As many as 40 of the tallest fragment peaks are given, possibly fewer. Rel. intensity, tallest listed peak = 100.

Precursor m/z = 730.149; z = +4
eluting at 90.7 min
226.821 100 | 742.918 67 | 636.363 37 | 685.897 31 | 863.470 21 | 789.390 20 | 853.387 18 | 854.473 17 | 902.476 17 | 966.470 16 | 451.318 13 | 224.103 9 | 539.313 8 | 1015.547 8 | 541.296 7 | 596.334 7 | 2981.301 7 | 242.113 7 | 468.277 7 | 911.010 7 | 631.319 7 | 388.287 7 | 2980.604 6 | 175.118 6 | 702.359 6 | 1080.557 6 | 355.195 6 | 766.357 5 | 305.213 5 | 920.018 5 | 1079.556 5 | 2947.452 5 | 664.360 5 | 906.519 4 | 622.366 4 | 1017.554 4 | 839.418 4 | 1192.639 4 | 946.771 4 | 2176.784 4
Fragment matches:
ion	m/z
b8²⁺	742.918
b6²⁺	636.363
b7²⁺	685.897
b11²⁺	863.470
y7-CH4SO	789.390
y7	853.387
b11-H2O²⁺	854.473
y8-CH4SO	902.476
y8	966.470
int PGS-H2O	224.103
b2	539.313
b3	596.334
int PGS	242.113
b1	468.277
b12-H2O²⁺	911.010
y5-CH4SO	631.319
y1	175.118
y6-CH4SO	702.359
y9 iso1	1080.557
int PGSI	355.195
y6	766.357
whole tag	305.213
b12²⁺	920.018
y9	1079.556
b5	839.418
y10	1192.639
Interpretation: (tmtpro)-YAGQDK(tmtpro)VNPGSIILSAEMM(ox)LR
Probability correct: 50%
Competing matches: (tmtpro)-YAGQDK(tmtpro)VNPGSIILSAEM(ox)MLR (prob. 45%)
Positional isomers that this scan does not fully resolve.

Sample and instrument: Proteins were cut into peptides with trypsin. Instrument of acquisition: Orbitrap Fusion Lumos.